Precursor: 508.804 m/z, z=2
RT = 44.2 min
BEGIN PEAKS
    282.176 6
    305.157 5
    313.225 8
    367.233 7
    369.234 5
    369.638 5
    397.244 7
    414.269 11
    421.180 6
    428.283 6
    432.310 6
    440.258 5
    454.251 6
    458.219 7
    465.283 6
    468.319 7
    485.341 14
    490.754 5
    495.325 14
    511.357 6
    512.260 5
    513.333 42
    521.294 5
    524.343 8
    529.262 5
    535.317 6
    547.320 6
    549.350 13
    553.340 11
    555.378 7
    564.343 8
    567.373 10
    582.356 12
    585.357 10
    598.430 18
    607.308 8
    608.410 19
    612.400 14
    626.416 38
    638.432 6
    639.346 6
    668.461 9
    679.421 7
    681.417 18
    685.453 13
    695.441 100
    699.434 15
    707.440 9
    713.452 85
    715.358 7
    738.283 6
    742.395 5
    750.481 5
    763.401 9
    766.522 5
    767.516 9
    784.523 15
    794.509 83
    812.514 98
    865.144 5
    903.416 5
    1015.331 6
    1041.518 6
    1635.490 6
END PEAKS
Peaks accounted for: b_3 +KLA (313.225); b_4 +T (414.269); b_5 +V (513.333); b_6 +I (626.416); b_7 +S (713.452); b_8 +V (812.514); b_4-NH3 (397.244); b_5-H2O (495.325); b_6-H2O (608.410); b_7-H2O (695.441); b_8-H2O (794.509); a_5 (485.341); a_6 (598.430); a_7 (685.453); a_8 (784.523)
Hits:
- KLATVISVW - 0.99
Matched intensity: 61%
Bond coverage: 6 of 8
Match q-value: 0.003
Protein match: Gem-associated protein 4 (GEMIN4, P57678)
Protein positions: 268-276
Species: Homo sapiens
Residues whose order the peaks leave open: K1-A3

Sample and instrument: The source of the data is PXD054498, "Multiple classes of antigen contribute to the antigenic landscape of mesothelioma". Organism: Homo sapiens. Experimental condition: material: pleural effusion cells; clinical group: epithelioid malignant pleural mesothelioma; extract: HLA class I peptides (W6/32 immunoprecipitation). The peptides were measured without protease digestion. The instrument used was Bruker Daltonics timsTOF series.